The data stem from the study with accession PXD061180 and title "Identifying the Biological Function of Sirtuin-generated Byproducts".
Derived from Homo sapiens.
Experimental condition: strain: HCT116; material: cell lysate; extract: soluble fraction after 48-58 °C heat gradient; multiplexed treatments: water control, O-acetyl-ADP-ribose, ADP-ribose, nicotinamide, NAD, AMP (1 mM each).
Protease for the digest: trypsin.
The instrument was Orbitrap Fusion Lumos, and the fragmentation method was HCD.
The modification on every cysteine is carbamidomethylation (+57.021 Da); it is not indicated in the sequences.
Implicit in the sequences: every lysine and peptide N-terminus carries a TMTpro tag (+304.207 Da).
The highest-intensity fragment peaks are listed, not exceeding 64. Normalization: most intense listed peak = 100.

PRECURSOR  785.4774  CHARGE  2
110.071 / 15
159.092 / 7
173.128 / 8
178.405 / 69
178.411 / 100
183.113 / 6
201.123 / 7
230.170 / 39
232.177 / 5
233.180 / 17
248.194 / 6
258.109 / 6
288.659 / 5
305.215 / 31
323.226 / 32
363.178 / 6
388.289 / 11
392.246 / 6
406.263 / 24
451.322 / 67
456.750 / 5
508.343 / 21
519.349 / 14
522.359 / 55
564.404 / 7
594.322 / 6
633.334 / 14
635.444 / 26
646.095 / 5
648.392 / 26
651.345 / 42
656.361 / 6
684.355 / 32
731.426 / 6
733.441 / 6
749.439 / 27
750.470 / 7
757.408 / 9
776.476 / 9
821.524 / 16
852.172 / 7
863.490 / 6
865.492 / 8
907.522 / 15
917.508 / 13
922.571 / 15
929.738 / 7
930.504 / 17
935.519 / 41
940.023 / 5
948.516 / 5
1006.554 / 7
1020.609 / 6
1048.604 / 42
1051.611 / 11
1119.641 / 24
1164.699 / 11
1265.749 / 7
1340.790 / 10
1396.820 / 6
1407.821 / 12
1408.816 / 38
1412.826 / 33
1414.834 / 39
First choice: TLETWIAK 0.99
Modified residues: only the fixed ones
Molecular formula: C61[13C]14H122N12[15N]4O19
Explained intensity: 41%
Bonds covered: 7 of 7
Source protein: AN1-type zinc finger protein 1 (ZFAND1, Q8TCF1)
Protein positions: 230-237
Organism: Homo sapiens
Observed mass: 1568.940 Da
Residues whose order the peaks leave open: none
Ion assignments: 451.322 -> y1, 522.359 -> y2, 1048.604 -> b6, 935.519 -> b5, 305.215 -> cleaved tag, 749.439 -> b4, 648.392 -> b3, 635.444 -> y3, 1119.641 -> b7, 406.263 -> b1, 821.524 -> y4, 907.522 -> a5, 922.571 -> y5, 519.349 -> b2, 917.508 -> b5-H2O, 1164.699 -> y7, 1051.611 -> y6, 776.476 -> precursor-H2O^2, 159.092 -> imm W, 731.426 -> b4-H2O, 1020.609 -> a6